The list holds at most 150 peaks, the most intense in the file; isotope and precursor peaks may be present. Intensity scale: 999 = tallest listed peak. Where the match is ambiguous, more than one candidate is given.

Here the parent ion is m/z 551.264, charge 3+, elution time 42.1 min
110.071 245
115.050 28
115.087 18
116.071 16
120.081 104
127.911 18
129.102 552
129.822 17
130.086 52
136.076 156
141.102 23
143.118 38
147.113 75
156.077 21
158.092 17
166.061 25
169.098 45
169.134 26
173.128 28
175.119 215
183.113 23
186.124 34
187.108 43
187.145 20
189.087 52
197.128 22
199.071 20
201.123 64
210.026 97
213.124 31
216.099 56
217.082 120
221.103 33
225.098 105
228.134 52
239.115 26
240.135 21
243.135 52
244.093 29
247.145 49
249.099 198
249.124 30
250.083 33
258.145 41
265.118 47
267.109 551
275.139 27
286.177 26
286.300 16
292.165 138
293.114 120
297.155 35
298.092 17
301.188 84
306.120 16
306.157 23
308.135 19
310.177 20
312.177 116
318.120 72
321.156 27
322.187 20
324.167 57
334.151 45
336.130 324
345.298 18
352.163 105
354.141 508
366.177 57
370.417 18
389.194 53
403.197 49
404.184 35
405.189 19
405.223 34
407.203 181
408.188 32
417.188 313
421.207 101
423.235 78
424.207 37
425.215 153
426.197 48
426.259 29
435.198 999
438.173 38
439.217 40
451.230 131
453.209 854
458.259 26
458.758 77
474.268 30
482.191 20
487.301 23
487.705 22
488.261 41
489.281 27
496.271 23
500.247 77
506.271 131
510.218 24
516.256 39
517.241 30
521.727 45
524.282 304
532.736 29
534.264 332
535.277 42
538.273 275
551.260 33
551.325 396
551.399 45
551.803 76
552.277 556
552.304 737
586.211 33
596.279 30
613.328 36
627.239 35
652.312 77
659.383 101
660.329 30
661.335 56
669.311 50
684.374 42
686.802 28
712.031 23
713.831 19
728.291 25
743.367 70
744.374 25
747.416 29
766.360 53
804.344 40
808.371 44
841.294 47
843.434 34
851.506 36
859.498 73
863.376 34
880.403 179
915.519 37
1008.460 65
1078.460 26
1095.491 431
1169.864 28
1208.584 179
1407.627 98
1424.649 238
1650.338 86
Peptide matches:
1. GGISELSQNNNPEHR | 99%
Calculated mass: 1650.7710 Da | Cleavages seen: 12 of 14 | Measured neutral mass: 1650.770 Da
Ion assignments: 110.071: immonium H, 115.050: b2, 158.092: y1-NH3, 175.119: y1, 228.134: b3, 240.135: internal GIS-H2O, 258.145: internal GIS, 297.155: b4-H2O, 312.177: y2, 426.197: b5-H2O, 538.273: y4, 551.260: parent 3+, 596.279: y10-NH3 2+, 652.312: y5, 669.311: y11 2+, 766.360: y6, 863.376: y7-NH3, 880.403: y7, 1008.460: y8, 1078.460: y9-NH3, 1095.491: y9, 1208.584: y10, 1407.627: y12-NH3, 1424.649: y12

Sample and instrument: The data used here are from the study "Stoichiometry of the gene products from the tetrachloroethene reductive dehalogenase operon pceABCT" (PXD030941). Protease: trypsin. The measurements were made on Orbitrap Exploris 480.